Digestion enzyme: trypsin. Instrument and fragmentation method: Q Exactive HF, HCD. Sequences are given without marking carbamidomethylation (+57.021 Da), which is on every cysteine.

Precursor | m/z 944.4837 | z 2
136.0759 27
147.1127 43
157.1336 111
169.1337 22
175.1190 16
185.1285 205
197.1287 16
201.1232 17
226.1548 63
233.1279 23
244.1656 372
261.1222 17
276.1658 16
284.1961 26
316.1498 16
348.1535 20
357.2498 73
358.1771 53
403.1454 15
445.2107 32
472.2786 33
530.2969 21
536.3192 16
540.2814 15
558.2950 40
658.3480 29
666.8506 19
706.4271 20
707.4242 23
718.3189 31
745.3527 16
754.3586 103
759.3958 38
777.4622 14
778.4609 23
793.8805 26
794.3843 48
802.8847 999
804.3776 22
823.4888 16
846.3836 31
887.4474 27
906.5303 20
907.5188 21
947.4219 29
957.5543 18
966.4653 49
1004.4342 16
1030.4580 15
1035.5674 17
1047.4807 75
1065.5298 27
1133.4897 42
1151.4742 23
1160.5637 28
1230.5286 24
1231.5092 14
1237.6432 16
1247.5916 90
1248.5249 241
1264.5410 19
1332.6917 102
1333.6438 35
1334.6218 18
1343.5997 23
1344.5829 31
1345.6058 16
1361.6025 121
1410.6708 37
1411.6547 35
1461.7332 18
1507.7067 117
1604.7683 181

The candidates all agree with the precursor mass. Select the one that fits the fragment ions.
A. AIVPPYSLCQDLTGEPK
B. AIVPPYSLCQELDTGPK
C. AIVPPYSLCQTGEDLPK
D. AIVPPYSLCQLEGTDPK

C
Looking at matched b and y ions, we get 14 for A, 14 for B, 17 for C and 14 for D.

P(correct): 99%
Peak labels:
* 147.11 = y1
* 244.17 = y2
* 357.25 = y3
* 472.28 = y4
* 658.35 = y6
* 759.40 = y7
* 887.45 = y8
* 1047.48 = y9
* 1160.56 = y10
* 1247.59 = y11
* 1410.67 = y12
* 1507.71 = y13
* 754.36 = y13++
* 1604.77 = y14
* 802.88 = y14++
* 185.13 = b2
* 284.20 = b3
* 226.15 = y2-H2O
* 1030.46 = y9-NH3
* 745.35 = y13-H2O++
* 793.88 = y14-H2O++
* 794.38 = y14-NH3++
* 157.13 = a2
* 169.13 = internal VP-CO
* 197.13 = internal VP
* 201.12 = internal SL
* 233.13 = internal PY-CO
* 261.12 = internal PY
* 348.15 = internal PYS
* 358.18 = internal PPY
* 403.15 = internal TGED
* 445.21 = internal PPYS
* 558.30 = internal PPYSL
* 718.32 = internal PPYSLC
* 136.08 = Imm-Y